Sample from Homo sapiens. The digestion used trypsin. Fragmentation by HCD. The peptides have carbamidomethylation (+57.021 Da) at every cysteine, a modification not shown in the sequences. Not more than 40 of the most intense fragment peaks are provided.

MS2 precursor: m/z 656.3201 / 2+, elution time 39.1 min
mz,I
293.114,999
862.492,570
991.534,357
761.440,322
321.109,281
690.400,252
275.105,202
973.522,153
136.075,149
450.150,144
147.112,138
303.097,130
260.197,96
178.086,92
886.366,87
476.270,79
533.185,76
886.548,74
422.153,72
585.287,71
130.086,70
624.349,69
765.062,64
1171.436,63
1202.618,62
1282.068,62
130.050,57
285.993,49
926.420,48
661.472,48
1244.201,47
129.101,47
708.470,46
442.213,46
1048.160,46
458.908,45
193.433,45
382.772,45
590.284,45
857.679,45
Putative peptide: [+42.0106]-DYETATLSEIK
Match confidence: 99%
Other contenders: none found
Precursor error: +1.1 ppm
Protein: Alpha-actinin-1 (ACTN1, P12814)
Protein's organism: Homo sapiens
Neutral mass: 1310.626 Da
What each peak is:
ion	m/z
y(1)-H2O	129.101
a(1)	130.050
y(1)-NH3	130.086
imm. Y	136.075
y(1)	147.112
y(2)	260.197
a(2)	293.114
b(2)-H2O	303.097
b(2)	321.109
a(3)	422.153
b(3)	450.150
y(4)	476.270
b(4)-H2O	533.185
y(6)	690.400
y(7)	761.440
y(8)	862.492
y(9)-H2O	973.522
y(9)	991.534